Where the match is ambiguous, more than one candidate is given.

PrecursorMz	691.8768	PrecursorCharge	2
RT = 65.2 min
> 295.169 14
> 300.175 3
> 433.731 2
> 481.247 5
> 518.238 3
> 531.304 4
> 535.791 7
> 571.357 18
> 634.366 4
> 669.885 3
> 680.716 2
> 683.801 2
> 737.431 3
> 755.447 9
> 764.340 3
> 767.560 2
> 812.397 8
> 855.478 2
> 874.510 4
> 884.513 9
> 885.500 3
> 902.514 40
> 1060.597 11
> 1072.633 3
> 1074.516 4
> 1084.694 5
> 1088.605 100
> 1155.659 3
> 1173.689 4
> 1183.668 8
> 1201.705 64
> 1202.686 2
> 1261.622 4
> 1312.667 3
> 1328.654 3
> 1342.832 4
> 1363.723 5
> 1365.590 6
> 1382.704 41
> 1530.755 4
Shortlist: {"RLLSTPSFWLY": "99%"}
Mods: none; Chemical formula: C68H99N15O16; Calculated mass: 1381.7394 Da; Error: -0.3 ppm; Intensity explained: 74%; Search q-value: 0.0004; Source protein: Neogenin (NEO1, Q92859); Residues: 9-19; Observed mass: 1381.739 Da
What each peak is:
  1088.605 b9
  1201.705 b10
  902.514 b8
  571.357 b5
  295.169 y2
  1060.597 a9
  755.447 b7
  884.513 b8-18
  1183.668 b10-18
  812.397 y6
  535.791 b9-18^2+
  481.247 y3
  874.510 a8
  1173.689 a10
  737.431 b7-18
  300.175 int. WL
  518.238 int. PSFW
  885.500 b8-17

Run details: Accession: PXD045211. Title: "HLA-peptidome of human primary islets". The sample was sourced from Homo sapiens. The sample: material: pancreatic islets; clinical group: non-diabetic donor; treatment: none (untreated); extract: HLA class I-bound peptides (W6/32 immunoprecipitation). Enzyme field: none; sample not digested. Instrument for these spectra: timsTOF SCP.